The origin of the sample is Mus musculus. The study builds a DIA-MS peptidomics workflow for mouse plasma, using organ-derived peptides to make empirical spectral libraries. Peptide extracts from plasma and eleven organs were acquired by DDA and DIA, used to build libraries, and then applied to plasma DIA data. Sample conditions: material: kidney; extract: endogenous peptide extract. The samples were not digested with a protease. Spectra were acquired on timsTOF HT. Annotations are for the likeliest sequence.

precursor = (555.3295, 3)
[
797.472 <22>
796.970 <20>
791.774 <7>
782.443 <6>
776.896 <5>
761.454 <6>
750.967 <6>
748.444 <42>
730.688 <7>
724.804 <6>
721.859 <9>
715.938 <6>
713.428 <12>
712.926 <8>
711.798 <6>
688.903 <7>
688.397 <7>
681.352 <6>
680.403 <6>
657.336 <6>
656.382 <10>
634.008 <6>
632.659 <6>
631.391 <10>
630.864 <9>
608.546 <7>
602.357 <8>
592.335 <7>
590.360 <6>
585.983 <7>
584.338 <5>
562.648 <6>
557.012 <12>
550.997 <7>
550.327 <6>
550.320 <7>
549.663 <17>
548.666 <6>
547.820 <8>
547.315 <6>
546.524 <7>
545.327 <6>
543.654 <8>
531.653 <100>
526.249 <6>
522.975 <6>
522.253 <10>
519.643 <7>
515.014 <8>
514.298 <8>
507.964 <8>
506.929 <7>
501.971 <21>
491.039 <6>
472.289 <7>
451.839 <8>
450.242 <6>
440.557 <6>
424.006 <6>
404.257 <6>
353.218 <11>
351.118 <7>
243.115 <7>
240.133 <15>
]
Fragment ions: 240.133 = b3, 353.218 = b4, 472.289 = b10-H2O++, 531.653 = y16+++, 584.338 = y6-H2O, 592.335 = y12++, 602.357 = y6, 630.864 = b13++, 656.382 = y13++, 680.403 = b14++, 712.926 = y14++, 713.428 = y14++ 13C, 748.444 = y15++, 796.970 = y16++, 797.472 = y16++ 13C
Leading candidate: APALKPGPKTTPTVSKA
Confidence: near certain, 99%
PTMs: none
Elemental formula: C75H130N20O22
Monoisotopic mass: 1662.9669 Da
Precursor error: -0.1 ppm
Explained intensity: 44%
Bonds covered: 8 of 16
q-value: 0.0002
From protein: Microtubule-associated protein 4 (Map4, P27546)
Protein positions: 767-783